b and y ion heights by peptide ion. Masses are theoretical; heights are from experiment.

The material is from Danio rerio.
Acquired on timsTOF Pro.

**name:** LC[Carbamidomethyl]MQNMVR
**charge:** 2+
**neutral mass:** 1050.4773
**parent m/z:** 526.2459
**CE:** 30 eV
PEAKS
274.122 70% b2
405.162 59% b3
405.228 53% y3
519.271 44% y4
647.329 74% y5
778.370 100% y6
938.401 33% y7

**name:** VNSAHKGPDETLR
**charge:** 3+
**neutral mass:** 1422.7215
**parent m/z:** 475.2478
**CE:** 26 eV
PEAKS
214.119 4% b2
288.203 13% y2
301.151 15% b3
365.690 21% y6 2+
389.251 35% y3
394.201 8% y7 2+
458.248 20% y8 2+
509.247 16% b5
518.246 19% b10 2+
518.293 49% y4
526.778 100% y9 2+
562.296 41% y10 2+
568.770 3% b11 2+
605.812 59% y11 2+
633.320 27% y5
637.342 9% b6
662.834 86% y12 2+
694.363 3% b7
730.373 49% y6
787.394 68% y7
791.416 6% b8
915.489 67% y8
1052.548 3% y9

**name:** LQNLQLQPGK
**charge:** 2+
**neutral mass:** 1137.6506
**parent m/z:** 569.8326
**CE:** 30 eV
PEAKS
242.150 25% b2
301.187 85% y3
356.193 100% b3
429.246 48% y4
469.277 32% b4
542.330 53% y5
597.336 66% b5
670.388 74% y6
710.420 25% b6
783.472 45% y7
838.478 19% b7
897.515 73% y8
1025.574 22% y9

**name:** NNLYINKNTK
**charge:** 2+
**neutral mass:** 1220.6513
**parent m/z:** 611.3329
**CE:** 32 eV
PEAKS
229.093 21% b2
248.160 21% y2
342.177 50% b3
362.203 26% y3
490.298 32% y4
505.241 26% b4
604.341 100% y5
618.325 20% b5
717.425 85% y6
860.462 12% b7
880.489 81% y7
974.505 23% b8
993.573 26% y8
1075.553 29% b9

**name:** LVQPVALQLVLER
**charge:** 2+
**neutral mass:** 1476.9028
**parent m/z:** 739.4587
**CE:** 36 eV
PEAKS
213.160 1% b2
304.162 5% y2
341.218 21% b3
417.246 7% y3
438.271 1% b4
516.314 4% y4
537.340 3% b5
608.377 2% b6
629.398 12% y5
721.461 1% b7
757.457 31% y6
849.519 1% b8
870.541 1% y7
941.578 28% y8
962.603 1% b9
1040.646 5% y9
1061.672 1% b10
1137.699 100% y10
1174.756 1% b11
1265.758 1% y11

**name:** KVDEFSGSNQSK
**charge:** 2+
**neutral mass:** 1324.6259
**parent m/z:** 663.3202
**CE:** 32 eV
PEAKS
228.171 60% b2
234.145 14% y2
343.198 11% b3
362.203 41% y3
472.240 100% b4
476.246 59% y4
563.278 59% y5
619.309 63% b5
620.300 44% y6
706.341 11% b6
707.332 12% y7
763.362 27% b7
850.394 28% b8
854.400 38% y8
964.437 73% b9
983.443 37% y9
1098.470 30% y10
1179.528 38% b11
1197.538 41% y11

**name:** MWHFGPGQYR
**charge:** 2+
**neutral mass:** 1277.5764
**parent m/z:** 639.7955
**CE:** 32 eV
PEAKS
318.127 22% b2
455.186 100% b3
466.241 51% y3
523.262 58% y4
620.315 26% y5
677.337 83% y6
824.405 12% y7

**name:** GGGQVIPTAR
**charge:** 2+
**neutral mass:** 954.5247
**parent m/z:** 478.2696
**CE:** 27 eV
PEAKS
246.156 38% y2
300.130 77% b4
347.204 8% y3
399.199 38% b5
444.257 100% y4
512.283 10% b6
557.341 42% y5
656.409 76% y6
784.468 22% y7
841.489 15% y8